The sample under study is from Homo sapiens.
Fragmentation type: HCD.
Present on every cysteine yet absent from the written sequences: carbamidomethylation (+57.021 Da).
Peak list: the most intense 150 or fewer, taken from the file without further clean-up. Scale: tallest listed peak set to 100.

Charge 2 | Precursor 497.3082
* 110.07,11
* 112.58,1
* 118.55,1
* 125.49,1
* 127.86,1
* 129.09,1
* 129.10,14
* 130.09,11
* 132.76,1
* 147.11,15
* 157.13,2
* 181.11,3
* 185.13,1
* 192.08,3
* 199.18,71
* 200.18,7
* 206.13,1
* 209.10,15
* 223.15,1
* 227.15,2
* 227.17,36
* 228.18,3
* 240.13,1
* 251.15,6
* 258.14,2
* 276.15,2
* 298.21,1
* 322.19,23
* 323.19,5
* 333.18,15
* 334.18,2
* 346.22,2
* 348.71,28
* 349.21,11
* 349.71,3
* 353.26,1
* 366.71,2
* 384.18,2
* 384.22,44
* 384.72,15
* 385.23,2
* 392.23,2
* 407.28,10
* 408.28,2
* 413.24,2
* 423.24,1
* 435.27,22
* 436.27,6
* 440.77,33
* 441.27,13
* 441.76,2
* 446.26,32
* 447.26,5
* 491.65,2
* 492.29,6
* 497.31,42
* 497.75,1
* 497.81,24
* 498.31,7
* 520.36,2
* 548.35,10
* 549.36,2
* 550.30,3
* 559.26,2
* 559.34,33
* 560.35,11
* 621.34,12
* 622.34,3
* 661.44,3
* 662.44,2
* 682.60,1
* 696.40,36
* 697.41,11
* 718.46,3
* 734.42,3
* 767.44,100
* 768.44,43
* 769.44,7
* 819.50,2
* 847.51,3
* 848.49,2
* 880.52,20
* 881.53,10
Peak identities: imm(H) 110.07, y1-H2O 129.10, y1-NH3 130.09, y1 147.11, int LA-CO 157.13, int AH-CO 181.11, int LA 185.13, a2 199.18, a2 isotope 200.18, int AH 209.10, int HL-CO 223.15, b2 227.17, b2 isotope 228.18, int HL 251.15, y2-H2O 258.14, y2 276.15, b3 298.21, int LAH 322.19, int LAH isotope 323.19, y3 333.18, y3 isotope 334.18, y6++ 348.71, y6++ isotope 349.21, y6++ 2nd isotope 349.71, y7++ 384.22, y7++ isotope 384.72, y7++ 2nd isotope 385.23, a4 407.28, int LLGE 413.24, b4 435.27, b4 isotope 436.27, y8++ 440.77, y8++ isotope 441.27, y8++ 2nd isotope 441.76, y4 446.26, y4 isotope 447.26, precursor++ 497.31, precursor++ isotope 497.81, precursor++ 2nd isotope 498.31, a5 520.36, b5 548.35, b5 isotope 549.36, y5 559.34, y5 isotope 560.35, b6 661.44, b6 isotope 662.44, y6 696.40, y6 isotope 697.41, b7 718.46, y7 767.44, y7 isotope 768.44, y7 2nd isotope 769.44, a8 819.50, b8 847.51, y8 880.52, y8 isotope 881.53
Peptide call: LLAHLLGEK (99%)
Formula: C46H80N12O12
Calculated monoisotopic mass: 992.6019 Da
Error: -0.0 ppm
Cleavages seen: 8 of 8
Protein's organism: Homo sapiens